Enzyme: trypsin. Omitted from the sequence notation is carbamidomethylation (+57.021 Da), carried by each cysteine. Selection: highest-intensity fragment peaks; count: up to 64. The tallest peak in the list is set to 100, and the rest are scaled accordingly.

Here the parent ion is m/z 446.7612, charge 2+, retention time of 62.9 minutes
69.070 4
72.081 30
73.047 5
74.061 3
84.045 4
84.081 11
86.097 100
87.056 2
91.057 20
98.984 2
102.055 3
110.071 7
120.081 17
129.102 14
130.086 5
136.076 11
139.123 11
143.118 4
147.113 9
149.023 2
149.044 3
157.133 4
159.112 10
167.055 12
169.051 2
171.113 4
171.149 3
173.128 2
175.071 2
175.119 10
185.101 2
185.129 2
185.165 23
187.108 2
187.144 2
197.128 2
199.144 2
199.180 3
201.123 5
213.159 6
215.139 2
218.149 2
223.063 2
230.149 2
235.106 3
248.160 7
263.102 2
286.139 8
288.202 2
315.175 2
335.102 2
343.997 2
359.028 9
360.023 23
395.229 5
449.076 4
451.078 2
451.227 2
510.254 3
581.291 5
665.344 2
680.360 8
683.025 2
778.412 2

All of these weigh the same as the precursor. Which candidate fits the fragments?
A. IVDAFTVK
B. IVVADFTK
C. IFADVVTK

Candidate B, IVVADFTK. Matched ions (b and y): 3 for A, 7 for B and 2 for C.

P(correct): 0.99
Fragment assignments: 72.081 -> imm(V); 74.061 -> imm(T); 84.081 -> imm(K-NH3); 86.097 -> imm(L/I); 120.081 -> imm(F); 129.102 -> y1-H2O; 130.086 -> y1-NH3; 143.118 -> int. VA-CO; 147.113 -> y1; 171.113 -> int. VA; 171.149 -> int. VV-CO; 185.165 -> a2; 199.144 -> int. VV; 213.159 -> b2; 230.149 -> y2-H2O; 235.106 -> int. DF-CO; 248.160 -> y2; 263.102 -> int. DF; 286.139 -> int. VAD; 395.229 -> y3; 510.254 -> y4; 581.291 -> y5; 680.360 -> y6